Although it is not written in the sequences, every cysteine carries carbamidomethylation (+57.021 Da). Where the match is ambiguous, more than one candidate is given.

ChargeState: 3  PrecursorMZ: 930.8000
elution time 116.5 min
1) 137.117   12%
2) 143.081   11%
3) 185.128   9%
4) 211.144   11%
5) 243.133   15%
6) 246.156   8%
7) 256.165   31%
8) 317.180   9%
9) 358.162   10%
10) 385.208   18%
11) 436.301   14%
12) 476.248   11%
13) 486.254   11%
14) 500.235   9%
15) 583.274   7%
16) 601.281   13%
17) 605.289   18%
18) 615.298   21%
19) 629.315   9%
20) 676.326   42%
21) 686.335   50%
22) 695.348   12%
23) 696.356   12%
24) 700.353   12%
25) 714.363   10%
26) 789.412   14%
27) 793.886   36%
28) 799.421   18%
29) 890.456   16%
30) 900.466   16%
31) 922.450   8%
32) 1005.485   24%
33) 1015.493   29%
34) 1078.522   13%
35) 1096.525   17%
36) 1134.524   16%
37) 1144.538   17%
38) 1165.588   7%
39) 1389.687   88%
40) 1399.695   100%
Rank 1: LEIELQSQLSMKAALEDTLAETEAR picked at isotope +1
How sure: unlikely
Next best: LEIELQSQ[Deamidated]LSMKAALEDTLAETEAR, unlikely; LEIELQ[Deamidated]SQLSMKAALEDTLAETEAR, unlikely
Source protein: Keratin, type I cytoskeletal 19 (KRT19, P08727)
Species: Homo sapiens
Peak assignments, taking the likeliest candidate:
* 1389.687 = y13
* 686.335 = y13-H2O 2+
* 676.326 = y6
* 256.165 = internal AAL
* 1005.485 = y9
* 615.298 = y11-H2O 2+
* 385.208 = internal AALE
* 605.289 = y5
* 1134.524 = y10
* 890.456 = y8
* 243.133 = b2
* 789.412 = y7
* 695.348 = y13 2+
* 476.248 = y4
* 143.081 = internal AA
* 358.162 = internal LED
* 185.128 = internal AL
* 246.156 = y2

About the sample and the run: The specimen is from Homo sapiens. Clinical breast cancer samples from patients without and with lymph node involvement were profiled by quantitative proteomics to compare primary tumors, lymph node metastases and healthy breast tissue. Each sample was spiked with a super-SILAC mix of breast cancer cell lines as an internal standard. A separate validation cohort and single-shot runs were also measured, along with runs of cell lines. The peptide ions were fragmented by HCD.